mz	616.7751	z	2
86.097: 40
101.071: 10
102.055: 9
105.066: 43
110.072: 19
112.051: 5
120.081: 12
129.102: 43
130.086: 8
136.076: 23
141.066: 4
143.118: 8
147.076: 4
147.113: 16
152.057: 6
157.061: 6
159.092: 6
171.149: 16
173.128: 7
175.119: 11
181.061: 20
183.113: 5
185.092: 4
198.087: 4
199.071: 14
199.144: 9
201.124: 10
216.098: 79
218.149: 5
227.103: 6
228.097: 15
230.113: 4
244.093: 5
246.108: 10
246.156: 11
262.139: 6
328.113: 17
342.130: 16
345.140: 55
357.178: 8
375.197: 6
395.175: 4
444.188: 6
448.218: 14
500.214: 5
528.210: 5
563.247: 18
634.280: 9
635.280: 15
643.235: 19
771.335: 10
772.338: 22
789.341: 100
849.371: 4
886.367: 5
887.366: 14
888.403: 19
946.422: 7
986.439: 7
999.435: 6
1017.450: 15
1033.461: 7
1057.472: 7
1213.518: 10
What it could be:
* SQEVPEDWDK (confidence 99%)
Calculated monoisotopic mass: 1231.5357 Da
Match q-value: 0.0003
Protein's organism: Mus musculus
Neutral mass: 1231.536 Da
Residues whose order the peaks leave open: S1-Q2, P5-E6
Annotation: 101.071 is imm(Q); 102.055 is imm(E); 129.102 is y1-H2O; 130.086 is y1-NH3; 147.113 is y1; 159.092 is imm(W); 198.087 is b2-H2O; 199.071 is b2-NH3; 216.098 is b2; 227.103 is int PE; 262.139 is y2; 328.113 is b3-NH3; 342.130 is int PED; 345.140 is b3; 357.178 is int QEV; 395.175 is y6 2+; 448.218 is y3; 528.210 is int PEDW; 563.247 is y4; 643.235 is int PEDWD; 771.335 is y6-H2O; 789.341 is y6; 888.403 is y7; 999.435 is y8-H2O; 1017.450 is y8

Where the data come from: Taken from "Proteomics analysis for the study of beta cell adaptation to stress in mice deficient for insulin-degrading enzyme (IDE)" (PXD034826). The sample is from Mus musculus. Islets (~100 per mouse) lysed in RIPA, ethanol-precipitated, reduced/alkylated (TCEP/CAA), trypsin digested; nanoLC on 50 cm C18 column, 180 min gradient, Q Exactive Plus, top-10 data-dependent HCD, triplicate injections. Experimental condition: strain: NOD; material: pancreatic islets. Digestion was done with trypsin. Processing: isotope clusters collapsed and converted to charge 1; other peaks left as measured.